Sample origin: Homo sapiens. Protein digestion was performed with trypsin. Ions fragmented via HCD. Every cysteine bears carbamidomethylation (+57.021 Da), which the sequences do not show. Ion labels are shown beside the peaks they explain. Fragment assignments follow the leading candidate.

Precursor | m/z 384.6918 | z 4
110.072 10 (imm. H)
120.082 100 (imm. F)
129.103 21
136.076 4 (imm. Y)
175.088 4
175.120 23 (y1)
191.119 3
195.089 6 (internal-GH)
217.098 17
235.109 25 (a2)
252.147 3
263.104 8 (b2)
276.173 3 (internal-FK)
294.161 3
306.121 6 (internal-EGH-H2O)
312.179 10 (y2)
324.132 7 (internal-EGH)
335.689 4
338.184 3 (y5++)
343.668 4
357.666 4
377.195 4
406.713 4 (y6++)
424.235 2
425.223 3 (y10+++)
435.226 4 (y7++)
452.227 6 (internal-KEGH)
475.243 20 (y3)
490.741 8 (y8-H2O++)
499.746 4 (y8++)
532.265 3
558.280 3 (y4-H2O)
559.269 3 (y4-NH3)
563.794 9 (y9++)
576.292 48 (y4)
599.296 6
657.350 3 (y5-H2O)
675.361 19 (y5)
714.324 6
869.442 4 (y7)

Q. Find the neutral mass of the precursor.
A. It is 1534.738 Da, since (m/z − 1.00728) × 4 gives that value.

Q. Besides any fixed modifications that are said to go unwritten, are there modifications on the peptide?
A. Modifications to report: none.

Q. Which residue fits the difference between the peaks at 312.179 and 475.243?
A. The gap is 163.064, which matches tyrosine (Y), residue mass 163.063.

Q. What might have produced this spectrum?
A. FDFKEGHVTYHR, 99%

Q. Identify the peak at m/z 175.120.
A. m/z 175.120 is y1: the last residue (R), charge 1+.

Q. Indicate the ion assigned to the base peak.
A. What appears at m/z 120.082 is imm. F, namely the immonium ion of phenylalanine.

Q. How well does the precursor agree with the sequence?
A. The error is +4.1 ppm, given a calculated m/z of 384.6902.